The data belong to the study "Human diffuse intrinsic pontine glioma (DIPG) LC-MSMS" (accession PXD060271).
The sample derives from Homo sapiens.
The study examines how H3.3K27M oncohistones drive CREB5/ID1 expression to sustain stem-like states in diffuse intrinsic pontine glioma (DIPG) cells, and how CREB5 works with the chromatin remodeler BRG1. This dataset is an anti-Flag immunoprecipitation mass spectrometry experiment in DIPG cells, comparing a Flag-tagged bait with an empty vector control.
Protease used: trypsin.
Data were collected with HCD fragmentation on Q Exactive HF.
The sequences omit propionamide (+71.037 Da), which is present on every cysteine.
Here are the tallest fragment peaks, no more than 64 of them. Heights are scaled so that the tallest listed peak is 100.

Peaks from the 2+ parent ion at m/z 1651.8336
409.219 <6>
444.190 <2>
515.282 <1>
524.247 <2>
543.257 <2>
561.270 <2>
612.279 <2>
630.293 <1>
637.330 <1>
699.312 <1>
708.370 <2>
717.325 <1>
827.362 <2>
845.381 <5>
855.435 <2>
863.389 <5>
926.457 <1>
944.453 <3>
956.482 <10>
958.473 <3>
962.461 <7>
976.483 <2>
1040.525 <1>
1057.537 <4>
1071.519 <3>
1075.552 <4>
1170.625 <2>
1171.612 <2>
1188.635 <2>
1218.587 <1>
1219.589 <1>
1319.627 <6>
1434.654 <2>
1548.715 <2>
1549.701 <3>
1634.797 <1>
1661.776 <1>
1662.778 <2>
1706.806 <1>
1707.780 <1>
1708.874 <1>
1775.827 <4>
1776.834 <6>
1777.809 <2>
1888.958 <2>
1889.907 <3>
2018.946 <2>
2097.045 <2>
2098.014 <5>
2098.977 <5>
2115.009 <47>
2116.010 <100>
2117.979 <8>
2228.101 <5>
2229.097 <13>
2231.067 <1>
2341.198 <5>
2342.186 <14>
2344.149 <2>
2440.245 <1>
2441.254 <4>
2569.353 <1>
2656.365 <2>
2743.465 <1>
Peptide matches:
- VSMATASSQVLIPEINLNDTFDTFALDFSR [90%]
Calculated mass: 3301.6177 Da
Share of listed intensity explained: 76%
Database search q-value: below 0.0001
Protein: E3 ubiquitin-protein ligase Midline-1 (MID1, O15344)
Taxon: Homo sapiens
Neutral mass: 3301.653 Da
Residues the ladder does not order: V1-A6, S7-Q9, P13-I15, F28-R30
What each peak is: 409.219 is y3, 524.247 is y4, 543.257 is b6-H2O, 561.270 is b6, 630.293 is b7-H2O, 637.330 is y5, 708.370 is y6, 717.325 is b8-H2O, 845.381 is b9-H2O, 855.435 is y7, 863.389 is b9, 944.453 is b10-H2O, 956.482 is y8, 962.461 is b10, 1057.537 is b11-H2O, 1071.519 is y9, 1075.552 is b11, 1170.625 is b12-H2O, 1171.612 is b12-NH3, 1188.635 is b12, 1218.587 is y10, 1219.589 is y10 isotope, 1319.627 is y11, 1434.654 is y12, 1548.715 is y13, 1661.776 is y14, 1662.778 is y14 isotope, 1775.827 is y15, 1776.834 is y15 isotope, 2098.014 is y18-NH3, 2115.009 is y18, 2116.010 is y18 isotope, 2228.101 is y19, 2341.198 is y20, 2440.245 is y21, 2441.254 is y21 isotope